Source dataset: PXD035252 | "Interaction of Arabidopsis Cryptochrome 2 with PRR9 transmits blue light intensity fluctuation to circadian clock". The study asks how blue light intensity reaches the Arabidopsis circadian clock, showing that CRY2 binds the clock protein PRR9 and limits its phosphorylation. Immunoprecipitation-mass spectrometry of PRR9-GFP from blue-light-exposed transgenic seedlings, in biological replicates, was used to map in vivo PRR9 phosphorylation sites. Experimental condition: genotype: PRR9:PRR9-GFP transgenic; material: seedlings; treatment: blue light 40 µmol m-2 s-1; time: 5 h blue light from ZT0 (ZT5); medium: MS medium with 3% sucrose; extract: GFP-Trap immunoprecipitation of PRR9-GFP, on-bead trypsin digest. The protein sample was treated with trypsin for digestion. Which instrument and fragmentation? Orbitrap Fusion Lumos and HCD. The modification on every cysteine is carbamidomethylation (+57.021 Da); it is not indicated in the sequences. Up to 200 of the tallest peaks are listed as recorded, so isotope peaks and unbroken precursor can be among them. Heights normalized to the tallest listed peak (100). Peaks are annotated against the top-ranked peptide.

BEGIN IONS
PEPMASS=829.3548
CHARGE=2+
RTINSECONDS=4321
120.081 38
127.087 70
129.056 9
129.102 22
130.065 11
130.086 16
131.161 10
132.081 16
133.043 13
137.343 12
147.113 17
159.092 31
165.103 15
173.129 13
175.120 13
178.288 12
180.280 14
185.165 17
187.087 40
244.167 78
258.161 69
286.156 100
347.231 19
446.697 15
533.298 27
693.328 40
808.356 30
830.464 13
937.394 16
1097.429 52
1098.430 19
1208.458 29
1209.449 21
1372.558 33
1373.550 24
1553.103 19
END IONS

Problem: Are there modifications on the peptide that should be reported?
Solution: Modifications to report: none.

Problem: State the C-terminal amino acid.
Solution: K = lysine.

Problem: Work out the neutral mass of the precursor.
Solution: (m/z − 1.00728) × 2 = 1656.695 Da.

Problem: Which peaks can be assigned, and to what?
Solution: 286.156 [b2], 258.161 [a2], 1097.429 [y9], 693.328 [y6], 120.081 [F immonium], 1372.558 [y11], 159.092 [W immonium], 808.356 [y7], 1208.458 [y10-NH3], 533.298 [y5], 129.102 [y1-H2O], 347.231 [y3], 1098.430 [y9 isotope], 147.113 [y1], 130.086 [y1-NH3], 937.394 [y8], 133.043 [C(cam) immonium]

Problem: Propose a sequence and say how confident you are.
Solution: VWFQCEDCGESLK
Reliability: 0.99
Other contenders: none